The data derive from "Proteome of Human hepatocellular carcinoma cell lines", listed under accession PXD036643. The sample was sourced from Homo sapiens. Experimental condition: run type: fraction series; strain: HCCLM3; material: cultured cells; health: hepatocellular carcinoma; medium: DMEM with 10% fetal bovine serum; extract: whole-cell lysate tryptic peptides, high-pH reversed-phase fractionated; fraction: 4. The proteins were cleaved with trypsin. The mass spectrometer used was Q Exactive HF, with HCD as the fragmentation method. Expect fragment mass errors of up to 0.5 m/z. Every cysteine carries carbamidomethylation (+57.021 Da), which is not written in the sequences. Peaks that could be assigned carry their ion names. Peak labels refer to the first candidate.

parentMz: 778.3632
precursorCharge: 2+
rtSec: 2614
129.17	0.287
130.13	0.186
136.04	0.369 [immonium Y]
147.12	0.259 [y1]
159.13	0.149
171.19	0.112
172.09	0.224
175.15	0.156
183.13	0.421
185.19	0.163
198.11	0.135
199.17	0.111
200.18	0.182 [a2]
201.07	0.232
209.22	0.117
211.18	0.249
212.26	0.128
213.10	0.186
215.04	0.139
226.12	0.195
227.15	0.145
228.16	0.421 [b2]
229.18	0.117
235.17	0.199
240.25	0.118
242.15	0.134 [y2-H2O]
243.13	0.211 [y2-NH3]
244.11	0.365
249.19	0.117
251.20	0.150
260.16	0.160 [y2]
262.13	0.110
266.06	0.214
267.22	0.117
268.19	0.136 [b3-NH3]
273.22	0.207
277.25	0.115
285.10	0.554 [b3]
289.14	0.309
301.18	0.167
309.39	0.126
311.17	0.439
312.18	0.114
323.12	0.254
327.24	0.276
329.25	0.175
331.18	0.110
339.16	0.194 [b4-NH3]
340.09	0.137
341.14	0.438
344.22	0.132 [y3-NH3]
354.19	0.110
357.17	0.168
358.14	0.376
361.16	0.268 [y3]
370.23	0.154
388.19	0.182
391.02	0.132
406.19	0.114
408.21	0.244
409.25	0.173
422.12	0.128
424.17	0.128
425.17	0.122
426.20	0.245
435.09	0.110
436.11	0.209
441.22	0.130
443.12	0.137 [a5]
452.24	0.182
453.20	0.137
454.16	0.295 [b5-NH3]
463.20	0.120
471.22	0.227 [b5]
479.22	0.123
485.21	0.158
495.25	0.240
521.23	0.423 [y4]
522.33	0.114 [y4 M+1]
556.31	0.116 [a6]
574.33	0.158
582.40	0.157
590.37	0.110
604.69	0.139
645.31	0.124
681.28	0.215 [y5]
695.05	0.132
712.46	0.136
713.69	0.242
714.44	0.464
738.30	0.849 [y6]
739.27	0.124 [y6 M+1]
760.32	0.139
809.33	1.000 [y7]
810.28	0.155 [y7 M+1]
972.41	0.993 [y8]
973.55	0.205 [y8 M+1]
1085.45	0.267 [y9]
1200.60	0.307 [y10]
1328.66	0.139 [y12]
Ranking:
#1 LNGADIYAGCCTLK	firm
Formula: C65H106N18O22S2; Mass error: -3.3 ppm; Explained intensity: 39%; Cleavages seen: 12 of 13; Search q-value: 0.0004; Species: Homo sapiens; Neutral mass: 1554.712 Da; Peptide ends: one end was not made by the enzyme; Residues the ladder does not order: L1-N2